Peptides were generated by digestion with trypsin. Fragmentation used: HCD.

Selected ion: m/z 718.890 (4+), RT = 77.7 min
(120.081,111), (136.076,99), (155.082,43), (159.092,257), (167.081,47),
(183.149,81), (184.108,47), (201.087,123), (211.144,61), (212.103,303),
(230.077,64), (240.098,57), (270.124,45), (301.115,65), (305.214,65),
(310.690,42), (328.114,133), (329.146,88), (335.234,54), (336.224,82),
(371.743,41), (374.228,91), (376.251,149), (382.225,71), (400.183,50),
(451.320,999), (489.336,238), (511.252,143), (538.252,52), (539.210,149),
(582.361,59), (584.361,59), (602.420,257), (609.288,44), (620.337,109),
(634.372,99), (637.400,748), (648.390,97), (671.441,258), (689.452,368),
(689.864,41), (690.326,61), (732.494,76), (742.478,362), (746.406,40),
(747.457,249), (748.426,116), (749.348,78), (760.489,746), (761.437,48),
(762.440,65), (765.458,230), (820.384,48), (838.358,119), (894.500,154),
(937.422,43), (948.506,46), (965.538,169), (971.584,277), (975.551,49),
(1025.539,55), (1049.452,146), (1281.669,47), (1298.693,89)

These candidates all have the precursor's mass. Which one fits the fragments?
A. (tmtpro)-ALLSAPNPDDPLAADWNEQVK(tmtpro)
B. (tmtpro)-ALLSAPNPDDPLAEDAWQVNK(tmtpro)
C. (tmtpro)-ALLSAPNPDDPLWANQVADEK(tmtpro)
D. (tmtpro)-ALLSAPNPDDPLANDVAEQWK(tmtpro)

The answer is D, (tmtpro)-ALLSAPNPDDPLANDVAEQWK(tmtpro). Matching b and y ions: 8 for A, 8 for B, 8 for C and 12 for D.

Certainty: almost certain, 99%
Labelled peaks:
imm(W)	159.092
int(PL-CO)	183.149
int(PN-CO)	184.108
int(AE)	201.087
int(PL)	211.144
int(PN)	212.103
int(ND)	230.077
int(AND)	301.115
tag ion	305.214
y2-NH3²⁺	310.690
int(PDD)	328.114
int(NDV)	329.146
b1	376.251
int(ANDV)	400.183
y1	451.320
b2	489.336
int(PLAND)	511.252
int(PDDPL)	538.252
int(PNPDD)	539.210
b3	602.420
int(PDDPLA)	609.288
y2	637.400
b4-H2O	671.441
b4	689.452
a5	732.494
b5-H2O	742.478
y3-NH3	748.426
b5	760.489
y3	765.458
y4	894.500
y5-NH3	948.506
y5	965.538
b7	971.584
b10-NH3	1281.669
b10	1298.693